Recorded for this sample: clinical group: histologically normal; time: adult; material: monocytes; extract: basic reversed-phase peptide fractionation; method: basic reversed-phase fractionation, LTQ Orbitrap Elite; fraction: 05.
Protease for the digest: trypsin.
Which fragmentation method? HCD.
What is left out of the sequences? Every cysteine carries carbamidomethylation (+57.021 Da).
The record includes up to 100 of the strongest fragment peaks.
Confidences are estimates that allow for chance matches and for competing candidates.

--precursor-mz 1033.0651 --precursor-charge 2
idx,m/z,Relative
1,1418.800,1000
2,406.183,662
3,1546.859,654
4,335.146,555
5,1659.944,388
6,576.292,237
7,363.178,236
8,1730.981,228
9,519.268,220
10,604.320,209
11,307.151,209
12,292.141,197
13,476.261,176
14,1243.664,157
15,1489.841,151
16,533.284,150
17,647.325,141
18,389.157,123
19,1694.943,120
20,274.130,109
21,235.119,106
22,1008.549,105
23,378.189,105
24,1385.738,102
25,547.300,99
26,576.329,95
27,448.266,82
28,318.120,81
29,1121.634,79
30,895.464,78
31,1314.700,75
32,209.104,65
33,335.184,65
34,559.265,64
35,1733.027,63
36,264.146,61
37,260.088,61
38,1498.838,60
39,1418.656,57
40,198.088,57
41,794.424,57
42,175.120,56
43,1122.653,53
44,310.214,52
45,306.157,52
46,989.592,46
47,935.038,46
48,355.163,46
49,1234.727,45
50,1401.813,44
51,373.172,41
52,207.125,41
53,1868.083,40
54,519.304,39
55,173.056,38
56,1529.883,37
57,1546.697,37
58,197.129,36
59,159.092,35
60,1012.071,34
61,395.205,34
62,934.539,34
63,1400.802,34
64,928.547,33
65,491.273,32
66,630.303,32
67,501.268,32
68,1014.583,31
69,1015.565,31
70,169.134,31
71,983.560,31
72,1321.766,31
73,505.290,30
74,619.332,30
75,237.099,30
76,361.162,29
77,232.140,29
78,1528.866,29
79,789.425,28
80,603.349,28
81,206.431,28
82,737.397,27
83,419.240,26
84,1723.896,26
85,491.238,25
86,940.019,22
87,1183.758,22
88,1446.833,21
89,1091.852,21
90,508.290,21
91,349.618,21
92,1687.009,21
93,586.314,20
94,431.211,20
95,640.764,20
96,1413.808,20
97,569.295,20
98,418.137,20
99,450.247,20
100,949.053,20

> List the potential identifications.
- [Carbamyl]-GPHALGAPSLLLTGTQLYGR 99%

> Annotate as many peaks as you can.
175.120 y_1 | 198.088 b_2 | 207.125 int PH-CO | 209.104 int HA | 232.140 y_2 | 235.119 int PH | 306.157 int PHA | 307.151 a_3 | 335.146 b_3 | 378.189 a_4 | 395.205 y_3 | 406.183 b_4 | 419.240 int PHAL | 476.261 int PHALG | 491.273 a_5 | 508.290 y_4 | 519.268 b_5 | 547.300 int PHALGA | 576.292 b_6 | 619.332 a_7 | 647.325 b_7 | 737.397 y_6 | 794.424 y_7 | 895.464 y_8 | 1008.549 y_9 | 1121.634 y_10 | 1234.727 y_11 | 1400.802 y_13-H2O | 1401.813 y_13-H2O isotope | 1418.800 y_13 | 1489.841 y_14 | 1528.866 y_15-H2O | 1529.883 y_15-H2O isotope | 1546.859 y_15 | 1659.944 y_16 | 1730.981 y_17

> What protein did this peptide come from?
Integrin alpha-IIb (ITGA2B, P08514), residues 367 to 386.